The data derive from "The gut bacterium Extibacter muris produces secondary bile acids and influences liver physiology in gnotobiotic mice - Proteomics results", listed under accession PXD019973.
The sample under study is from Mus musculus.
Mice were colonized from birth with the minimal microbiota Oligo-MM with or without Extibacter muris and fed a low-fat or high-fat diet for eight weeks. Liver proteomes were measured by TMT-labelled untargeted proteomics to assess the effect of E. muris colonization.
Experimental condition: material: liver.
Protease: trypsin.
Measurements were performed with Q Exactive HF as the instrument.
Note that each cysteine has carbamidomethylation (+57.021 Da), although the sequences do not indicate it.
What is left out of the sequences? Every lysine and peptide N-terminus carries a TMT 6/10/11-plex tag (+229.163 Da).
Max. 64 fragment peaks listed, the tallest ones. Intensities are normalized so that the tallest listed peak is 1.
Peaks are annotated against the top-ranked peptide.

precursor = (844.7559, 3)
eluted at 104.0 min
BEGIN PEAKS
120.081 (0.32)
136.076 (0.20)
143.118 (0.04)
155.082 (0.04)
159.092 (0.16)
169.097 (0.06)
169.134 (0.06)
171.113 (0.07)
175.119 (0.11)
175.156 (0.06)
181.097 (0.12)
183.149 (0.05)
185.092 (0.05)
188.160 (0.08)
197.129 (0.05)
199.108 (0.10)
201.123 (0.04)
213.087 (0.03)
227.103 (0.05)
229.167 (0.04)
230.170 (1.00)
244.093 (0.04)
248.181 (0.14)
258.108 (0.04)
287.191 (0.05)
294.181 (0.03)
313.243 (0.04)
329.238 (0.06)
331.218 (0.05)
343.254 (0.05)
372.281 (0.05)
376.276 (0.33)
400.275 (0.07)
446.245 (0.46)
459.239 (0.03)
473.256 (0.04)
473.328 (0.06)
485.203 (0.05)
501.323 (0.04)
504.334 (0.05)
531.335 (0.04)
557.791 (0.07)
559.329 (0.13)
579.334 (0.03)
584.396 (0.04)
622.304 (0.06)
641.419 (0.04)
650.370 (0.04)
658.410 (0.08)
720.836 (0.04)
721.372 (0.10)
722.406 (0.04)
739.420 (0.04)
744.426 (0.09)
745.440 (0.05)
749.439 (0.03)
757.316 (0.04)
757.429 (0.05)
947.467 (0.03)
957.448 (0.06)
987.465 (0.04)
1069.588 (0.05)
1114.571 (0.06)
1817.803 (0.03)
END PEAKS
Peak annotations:
whole tag: 230.170
b2: 446.245
y1: 376.276
imm(W): 159.092
b3: 559.329
y8^2: 557.791
y8: 1114.571
y2: 504.334
b5: 757.429
b1: 331.218
y4: 722.406
b5-H2O: 739.420
internal DAG: 244.093
a3: 531.335
y16^2: 987.465
Best match: TDLPTWSAAMDAGLESMQK + a sodium ion in place of a proton (+21.982 Da) (site open) (confidence 40%)
Neutral mass: 2531.246 Da